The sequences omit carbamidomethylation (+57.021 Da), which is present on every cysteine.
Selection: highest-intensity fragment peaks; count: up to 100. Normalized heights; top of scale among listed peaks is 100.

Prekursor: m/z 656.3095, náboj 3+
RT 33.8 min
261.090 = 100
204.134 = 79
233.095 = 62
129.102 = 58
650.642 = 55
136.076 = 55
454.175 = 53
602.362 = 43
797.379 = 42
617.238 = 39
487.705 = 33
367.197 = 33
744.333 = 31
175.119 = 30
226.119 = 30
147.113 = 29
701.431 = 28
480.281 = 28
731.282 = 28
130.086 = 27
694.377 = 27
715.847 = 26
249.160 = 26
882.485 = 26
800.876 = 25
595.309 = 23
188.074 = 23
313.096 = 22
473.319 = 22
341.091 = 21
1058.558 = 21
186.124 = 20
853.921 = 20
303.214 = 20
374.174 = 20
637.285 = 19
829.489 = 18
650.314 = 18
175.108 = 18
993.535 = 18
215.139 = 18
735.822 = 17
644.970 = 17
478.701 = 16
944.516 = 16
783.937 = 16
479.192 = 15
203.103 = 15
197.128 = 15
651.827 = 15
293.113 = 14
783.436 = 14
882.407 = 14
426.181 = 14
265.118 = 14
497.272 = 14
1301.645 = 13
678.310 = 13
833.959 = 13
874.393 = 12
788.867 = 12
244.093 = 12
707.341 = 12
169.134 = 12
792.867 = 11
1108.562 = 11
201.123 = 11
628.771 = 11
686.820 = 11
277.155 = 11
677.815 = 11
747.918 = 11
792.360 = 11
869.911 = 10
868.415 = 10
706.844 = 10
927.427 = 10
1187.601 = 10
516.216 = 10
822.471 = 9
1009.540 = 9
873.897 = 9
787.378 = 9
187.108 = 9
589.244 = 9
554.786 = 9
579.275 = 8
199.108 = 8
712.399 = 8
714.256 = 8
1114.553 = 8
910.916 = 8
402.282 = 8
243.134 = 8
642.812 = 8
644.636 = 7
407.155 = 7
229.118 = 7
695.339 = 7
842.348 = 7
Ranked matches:
#1 MEIYENENDQVEAVKR (99%)
Calculated monoisotopic mass: 1965.9102 Da | Mass error: -1.8 ppm | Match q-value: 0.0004 | From protein: Ancillary SecYEG translocon subunit (yfgM, P76576) | Precursor neutral mass: 1965.907 Da | Order not fixed by the main ion series: M1-E2
What each peak is: y1 at 175.119; y2 at 303.214; y3 at 402.282; y4 at 473.319; y5 at 602.362; y6 at 701.431; y7 at 829.489; y8 at 944.516; y9 at 1058.558; y10 at 1187.601; y11 at 1301.645; y12^2+ at 715.847; y13^2+ at 797.379; y14^2+ at 853.921; b2 at 261.090; b3 at 374.174; y11-NH3^2+ at 642.812; y12-H2O^2+ at 706.844; y13-NH3^2+ at 788.867; a2 at 233.095; parent-H2O^3+ at 650.314; YEN internal at 407.155; imm(Y) at 136.076; y12-H2O^2+ isotope at 707.341

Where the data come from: The biological source of the sample is Escherichia coli. Sample details: run type: fraction series; strain: K12; material: cells; treatment: photo-leucine labelling and in-cell UV crosslinking; dose: 0.75 mM photo-leucine; time: 22 h growth; medium: M9 minimal medium with 0.2% glucose; extract: membrane fraction, crosslinked peptides enriched by SCX and SEC; fraction: SCX20_SEC10. Protein cleavage by trypsin. MS/MS acquired on Orbitrap Fusion Lumos.